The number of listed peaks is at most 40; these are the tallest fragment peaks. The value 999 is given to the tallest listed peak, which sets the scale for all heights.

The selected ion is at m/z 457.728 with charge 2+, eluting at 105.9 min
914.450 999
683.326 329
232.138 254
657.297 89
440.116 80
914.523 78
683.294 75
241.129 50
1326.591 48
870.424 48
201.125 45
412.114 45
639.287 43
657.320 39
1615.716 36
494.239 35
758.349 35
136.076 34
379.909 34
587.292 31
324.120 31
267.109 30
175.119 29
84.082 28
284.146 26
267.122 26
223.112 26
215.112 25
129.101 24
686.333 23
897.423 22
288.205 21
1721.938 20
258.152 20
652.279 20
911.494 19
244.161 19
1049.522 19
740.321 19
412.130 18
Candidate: TRYFDGR (95%)
Modified residues: none
Calculated mass: 913.4406 Da
Intensity explained: 67%
Bond coverage: 4 of 6
Protein's organism: Helicobacter pylori
Order not shown by the fragments: T1-R2, F4-D5
Ion assignments: 175.119 y1, 232.138 y2, 494.239 y4, 657.297 y5, 258.152 b2, 683.326 b5, 740.321 b6, 215.112 y2-NH3, 639.287 y5-H2O, 241.129 b2-NH3, 914.450 precursor, 136.076 Imm-Y

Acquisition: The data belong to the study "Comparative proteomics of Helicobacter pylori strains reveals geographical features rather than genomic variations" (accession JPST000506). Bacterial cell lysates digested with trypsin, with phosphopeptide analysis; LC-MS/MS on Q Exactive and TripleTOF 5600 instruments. Sample conditions: organism: Helicobacter pylori. The digestion used trypsin.